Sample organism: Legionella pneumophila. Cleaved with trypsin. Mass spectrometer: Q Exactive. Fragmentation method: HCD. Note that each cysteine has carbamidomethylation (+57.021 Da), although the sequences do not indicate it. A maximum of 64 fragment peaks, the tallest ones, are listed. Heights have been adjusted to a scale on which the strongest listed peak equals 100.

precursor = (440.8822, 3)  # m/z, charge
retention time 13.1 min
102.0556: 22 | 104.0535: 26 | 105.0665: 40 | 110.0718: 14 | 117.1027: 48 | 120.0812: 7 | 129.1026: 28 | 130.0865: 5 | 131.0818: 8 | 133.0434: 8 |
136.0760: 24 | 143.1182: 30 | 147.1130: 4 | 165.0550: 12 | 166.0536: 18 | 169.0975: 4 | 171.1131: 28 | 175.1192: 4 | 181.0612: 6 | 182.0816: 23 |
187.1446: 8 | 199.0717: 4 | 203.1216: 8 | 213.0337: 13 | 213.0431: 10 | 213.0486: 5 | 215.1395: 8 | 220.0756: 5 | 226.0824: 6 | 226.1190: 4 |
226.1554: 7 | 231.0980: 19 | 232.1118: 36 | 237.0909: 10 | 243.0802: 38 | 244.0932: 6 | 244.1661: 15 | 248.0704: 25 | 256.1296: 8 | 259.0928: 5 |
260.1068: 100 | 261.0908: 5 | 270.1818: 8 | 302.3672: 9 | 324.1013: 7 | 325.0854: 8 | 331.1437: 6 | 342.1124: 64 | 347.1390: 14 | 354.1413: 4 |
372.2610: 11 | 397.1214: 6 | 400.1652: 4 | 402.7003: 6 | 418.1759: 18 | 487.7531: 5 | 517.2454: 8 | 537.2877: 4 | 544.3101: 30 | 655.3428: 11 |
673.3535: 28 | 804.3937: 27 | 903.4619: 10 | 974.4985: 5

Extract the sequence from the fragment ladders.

From precursor m/z 440.8822 and charge 3+, the neutral mass comes to 1319.625 Da.

In the y series, reading runs from the C-terminus and begins at water plus a proton (19.018):
y1 147.1130: +128.0952 = K
y2 244.1661: +97.0531 = P
y3 372.2610: +128.0949 = K
y5 544.3101: +172.0491 = a gap, perhaps D + G
y6 673.3535: +129.0434 = E
y7 804.3937: +131.0402 = M
y8 903.4619: +99.0682 = V
y9 974.4985: +71.0366 = A
Gap between the last y ion and the whole peptide (MH+): 346.13 = a gap (residues unknown)

b series, reading in from the N-terminus, initial value a proton (1.007):
b2 248.0704: +247.0631 = a gap, perhaps C(+57.02) + S
b3 347.1390: +99.0686 = V
b4 418.1759: +71.0369 = A
b5 517.2454: +99.0695 = V

These singly charged ions give only part of the sequence: <247.0631>VAVME<172.0491>KPK.

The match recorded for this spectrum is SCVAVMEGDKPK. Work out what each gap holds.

- SC[Carbamidomethyl]: calculated 247.063, observed 247.0631
- GD: calculated 172.048, observed 172.0491
Its calculated mass is 1319.621 Da, and the precursor gives 1319.625.

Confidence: very strong, 99%
Peak assignments: 102.0556 = immonium E; 104.0535 = immonium M; 129.1026 = y(1)-H2O; 130.0865 = y(1)-NH3; 133.0434 = immonium C(cam); 147.1130 = y(1); 220.0756 = a(2); 226.1554 = y(2)-H2O; 244.1661 = y(2); 248.0704 = b(2); 270.1818 = int VAV; 331.1437 = int CVA; 347.1390 = b(3); 372.2610 = y(3); 400.1652 = b(4)-H2O; 402.7003 = y(7)(2+); 418.1759 = b(4); 487.7531 = y(9)(2+); 517.2454 = b(5); 537.2877 = y(10)(2+); 544.3101 = y(5); 655.3428 = y(6)-H2O; 673.3535 = y(6); 804.3937 = y(7); 903.4619 = y(8); 974.4985 = y(9)